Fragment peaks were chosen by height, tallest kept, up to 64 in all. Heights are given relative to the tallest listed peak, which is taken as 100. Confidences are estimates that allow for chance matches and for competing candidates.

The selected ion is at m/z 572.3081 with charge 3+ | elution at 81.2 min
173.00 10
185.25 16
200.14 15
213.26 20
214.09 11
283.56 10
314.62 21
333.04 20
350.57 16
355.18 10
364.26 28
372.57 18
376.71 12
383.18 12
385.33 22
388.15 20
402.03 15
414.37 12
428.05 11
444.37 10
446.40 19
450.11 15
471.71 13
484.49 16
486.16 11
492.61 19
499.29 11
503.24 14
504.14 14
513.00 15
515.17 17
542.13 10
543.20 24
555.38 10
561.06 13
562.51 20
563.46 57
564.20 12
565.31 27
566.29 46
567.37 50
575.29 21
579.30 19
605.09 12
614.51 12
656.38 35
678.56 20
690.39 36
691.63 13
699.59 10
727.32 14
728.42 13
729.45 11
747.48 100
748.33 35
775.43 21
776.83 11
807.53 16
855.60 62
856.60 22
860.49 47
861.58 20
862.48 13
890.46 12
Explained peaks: {"333.04": "y3 +SAR", "446.40": "y4 +L", "575.29": "y5 +E", "690.39": "y6 +D", "747.48": "y7 +G", "860.49": "y8 +I", "543.20": "b5", "656.38": "b6 +L", "727.32": "b7 +A", "364.26": "b7²⁺", "855.60": "b8 +Q", "566.29": "p-H2O³⁺", "748.33": "y7 isotope", "856.60": "b8 isotope", "861.58": "y8 isotope"}
Best candidate: SLRDALAQIGDELSAR
Confidence in the match: 0.99
Mods: none; Monoisotopic mass: 1713.9010 Da; Precursor mass error: +0.9 ppm; Matched intensity: 40%; Backbone bonds with an ion: 9 of 15; Measured neutral mass: 1713.902 Da

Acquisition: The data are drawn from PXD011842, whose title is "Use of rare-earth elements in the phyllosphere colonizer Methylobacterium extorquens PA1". The sample is from Methylorubrum extorquens PA1. Recorded for this sample: strain: PA1; material: bacterial cells; setting: in planta (Arabidopsis thaliana phyllosphere). Protein cleavage by trypsin. Instrument: Orbitrap Fusion, HCD. MS2 resolution: low (0.5 m/z tolerance).